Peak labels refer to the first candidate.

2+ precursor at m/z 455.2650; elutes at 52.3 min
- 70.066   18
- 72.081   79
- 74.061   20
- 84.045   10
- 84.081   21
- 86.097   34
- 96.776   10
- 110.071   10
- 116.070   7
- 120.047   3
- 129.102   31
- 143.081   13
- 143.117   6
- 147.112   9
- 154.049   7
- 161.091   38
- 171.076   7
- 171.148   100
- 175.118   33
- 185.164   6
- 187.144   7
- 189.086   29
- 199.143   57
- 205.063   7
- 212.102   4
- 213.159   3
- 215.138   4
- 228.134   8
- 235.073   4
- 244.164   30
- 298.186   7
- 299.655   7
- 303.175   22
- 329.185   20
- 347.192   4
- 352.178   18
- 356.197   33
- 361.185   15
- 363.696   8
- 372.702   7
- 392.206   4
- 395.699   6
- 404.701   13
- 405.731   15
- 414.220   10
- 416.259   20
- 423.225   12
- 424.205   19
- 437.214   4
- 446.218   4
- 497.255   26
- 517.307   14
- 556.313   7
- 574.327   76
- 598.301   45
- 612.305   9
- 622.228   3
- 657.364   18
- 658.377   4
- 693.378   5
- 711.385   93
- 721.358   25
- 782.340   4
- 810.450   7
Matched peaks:
* 175.118 = y1 +R
* 497.255 = y4 +GQH
* 598.301 = y5 +T
* 299.655 = y5²⁺
* 711.385 = y6 +L
* 356.197 = y6²⁺
* 810.450 = y7 +V
* 405.731 = y7²⁺
* 199.143 = b2 +VV
* 693.378 = y6-H2O
* 347.192 = y6-H2O²⁺
* 171.148 = a2
* 185.164 = internal VL-CO
* 187.144 = internal LT-CO
* 213.159 = internal VL
* 215.138 = internal LT
* 72.081 = imm(V)
* 74.061 = imm(T)
* 84.045 = imm(Q-NH3)
* 86.097 = imm(L/I)
* 110.071 = imm(H)
Peptide matches:
  VVLTGQHR (confidence 95%)
Modifications: none
Monoisotopic mass: 908.5192 Da
Error: -4.1 ppm
Intensity explained: 50%
Bond coverage: 5 of 7
Residues whose order the peaks leave open: G5-H7
Apparently also in the isolation window: TSM[Oxidation]GTLGAR (2+), giving b2 189.086, y3 303.175, y4 416.259, y5 517.307, y6 574.327, y7 721.358

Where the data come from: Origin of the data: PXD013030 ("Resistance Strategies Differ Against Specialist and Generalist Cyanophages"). Digestion enzyme: trypsin. Instrument: Q Exactive; fragmentation: HCD.